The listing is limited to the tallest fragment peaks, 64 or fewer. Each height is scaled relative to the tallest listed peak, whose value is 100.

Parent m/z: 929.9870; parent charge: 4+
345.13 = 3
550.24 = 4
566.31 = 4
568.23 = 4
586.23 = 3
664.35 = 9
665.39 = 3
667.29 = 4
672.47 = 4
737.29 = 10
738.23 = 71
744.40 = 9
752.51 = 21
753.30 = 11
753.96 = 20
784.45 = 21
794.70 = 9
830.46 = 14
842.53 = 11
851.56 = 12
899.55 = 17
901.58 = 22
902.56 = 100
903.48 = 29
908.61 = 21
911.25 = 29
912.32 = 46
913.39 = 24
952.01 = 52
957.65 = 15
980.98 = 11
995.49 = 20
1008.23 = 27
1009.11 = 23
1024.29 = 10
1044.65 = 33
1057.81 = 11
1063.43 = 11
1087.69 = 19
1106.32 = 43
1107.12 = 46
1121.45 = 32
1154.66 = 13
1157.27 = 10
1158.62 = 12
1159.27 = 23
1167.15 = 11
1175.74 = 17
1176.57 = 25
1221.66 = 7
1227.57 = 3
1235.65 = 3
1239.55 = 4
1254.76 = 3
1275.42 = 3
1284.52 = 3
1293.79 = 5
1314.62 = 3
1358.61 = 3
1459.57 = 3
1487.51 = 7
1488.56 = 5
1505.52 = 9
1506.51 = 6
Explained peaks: y6 = 664.35 | y10++ = 566.31 | y15++ = 830.46 | y17++ +GS = 902.56 | y18++ +V = 952.01 | y21++ +PVI = 1106.32 | y21+++ = 738.23 | y22++ +T = 1157.27 | y23++ +E = 1221.66 | y25++ +GE = 1314.62 | y29+++ = 1044.65 | y30+++ +E = 1087.69 | y32+++ +LT = 1159.27 | b5 = 586.23 | b13 = 1505.52 | b15++ +PV = 851.56 | b17++ +IV = 957.65 | b24++ = 1293.79 | y5-NH3 = 550.24 | y11-NH3 = 1227.57 | b5-H2O = 568.23 | b21++ or y31+++ = 1121.45 | y6 13C = 665.39 | b13 13C = 1506.51
Candidates:
  ELLTEFGYK(+8.01)GEETPVIVGSALC(+57.02)ALEGR(+10.01)DPELGLK(+8.01) | 99%
Modified residues: a heavy SILAC label on K9, carbamidomethylation on C22, a heavy SILAC label on R27 and a heavy SILAC label on K34; Calculated mass: 3715.9229 Da; Bonds covered: 13 of 33; Protein match: Elongation factor Tu, mitochondrial (TUFM, P49411); Residues: 204-237; Observed mass: 3715.919 Da; Residues whose order the peaks leave open: E1-L2, L3-T4, F6-K9, G10-E11, P14-V15, G18-S19, A20-L24, E25-D28, P29-K34

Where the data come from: Species of origin: Homo sapiens. SILAC-labelled 293T cells transfected with tagged constructs; streptavidin affinity purification; pooled samples on SDS-PAGE, in-gel trypsin digestion; nanoLC C18 reversed phase, Orbitrap Velos Pro, data-dependent Top20 CID. Experimental condition: strain: 293T; material: cell lysate; extract: streptavidin affinity purification. The peptides come from proteins digested with trypsin. Instrument for these spectra: LTQ Orbitrap Velos. MS2 resolution: low (0.5 m/z tolerance).